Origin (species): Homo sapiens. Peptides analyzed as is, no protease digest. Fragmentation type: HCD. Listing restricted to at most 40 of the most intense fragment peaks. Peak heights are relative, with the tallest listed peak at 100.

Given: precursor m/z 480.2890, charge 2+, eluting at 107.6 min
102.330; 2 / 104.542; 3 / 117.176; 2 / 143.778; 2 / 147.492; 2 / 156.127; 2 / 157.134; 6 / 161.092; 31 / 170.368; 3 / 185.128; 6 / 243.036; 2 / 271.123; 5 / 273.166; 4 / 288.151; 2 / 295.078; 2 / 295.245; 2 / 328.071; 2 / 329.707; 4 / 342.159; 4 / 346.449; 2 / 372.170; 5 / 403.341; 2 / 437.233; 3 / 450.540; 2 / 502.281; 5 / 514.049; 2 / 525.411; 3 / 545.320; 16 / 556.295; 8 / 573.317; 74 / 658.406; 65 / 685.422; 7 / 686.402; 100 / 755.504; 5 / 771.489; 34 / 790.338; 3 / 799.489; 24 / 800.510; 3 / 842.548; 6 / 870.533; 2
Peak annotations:
ion	m/z
IA-CO internal	157.134
y2	161.092
IA internal	185.128
b2-NH3	271.123
b2	288.151
b3-NH3	372.170
b4	502.281
a5	545.320
b5-NH3	556.295
b5	573.317
a6	658.406
b6	686.402
a7	771.489
b7	799.489
Proposed peptides: {"MRTIAILAA": "50%", "MRTLAILAA": "50%"}
The sequence fits with Ile and with Leu.
Measured neutral mass: 958.563 Da